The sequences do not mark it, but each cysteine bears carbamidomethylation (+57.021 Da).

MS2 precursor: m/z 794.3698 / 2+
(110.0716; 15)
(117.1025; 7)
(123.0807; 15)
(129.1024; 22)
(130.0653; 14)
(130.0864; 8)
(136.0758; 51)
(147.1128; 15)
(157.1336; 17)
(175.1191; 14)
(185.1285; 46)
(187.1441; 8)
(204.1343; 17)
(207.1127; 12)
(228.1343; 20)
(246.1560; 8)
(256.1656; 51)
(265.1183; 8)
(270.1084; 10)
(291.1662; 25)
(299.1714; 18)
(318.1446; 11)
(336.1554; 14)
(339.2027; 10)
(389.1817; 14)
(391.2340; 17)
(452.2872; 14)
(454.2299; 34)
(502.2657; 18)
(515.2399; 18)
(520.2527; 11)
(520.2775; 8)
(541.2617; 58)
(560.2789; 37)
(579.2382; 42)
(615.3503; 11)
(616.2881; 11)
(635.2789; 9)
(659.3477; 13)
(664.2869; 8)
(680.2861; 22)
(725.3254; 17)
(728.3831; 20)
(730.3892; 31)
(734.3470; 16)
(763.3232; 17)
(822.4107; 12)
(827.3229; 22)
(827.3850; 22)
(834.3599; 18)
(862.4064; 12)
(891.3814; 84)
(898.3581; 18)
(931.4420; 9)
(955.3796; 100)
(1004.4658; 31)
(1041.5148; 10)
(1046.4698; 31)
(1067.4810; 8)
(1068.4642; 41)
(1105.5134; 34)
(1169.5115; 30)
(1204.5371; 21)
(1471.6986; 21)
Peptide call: LAAYTLGAM[+15.9949]TPCM[+15.9949]R 0.99
Mods: oxidation on M9 and oxidation on M13 | Molecular formula: C66H110N18O21S3 | Calculated monoisotopic mass: 1586.7255 Da | Precursor neutral mass: 1586.725 Da | Stretches of unproven order: L1-A2, P11-M13
Assignments:
136.0758 Imm-Y
157.1336 a2
175.1191 y1
185.1285 b2
256.1656 b3
318.1446 AYT-H2O internal
336.1554 AYT internal
502.2657 b5-H2O
515.2399 y4-CH4SO
520.2775 b5
579.2382 y4
615.3503 b6-H2O
616.2881 y5-CH4SO
680.2861 y5
763.3232 y6-CH4SO
827.3229 y6
834.3599 y7-CH4SO
891.3814 y8-CH4SO
898.3581 y7
955.3796 y8
1004.4658 y9-CH4SO
1068.4642 y9
1105.5134 y10-CH4SO
1169.5115 y10

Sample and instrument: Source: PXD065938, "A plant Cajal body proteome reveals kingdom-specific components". The biological source of the sample is Nicotiana benthamiana. Recorded for this sample: material: leaf; extract: streptavidin-enriched biotinylated proteins; treatment: biotin labelling; method: Q Exactive HF, top7; pooled peak list. Digestion was done with trypsin. Processing: isotope clusters collapsed and converted to charge 1; other peaks left as measured.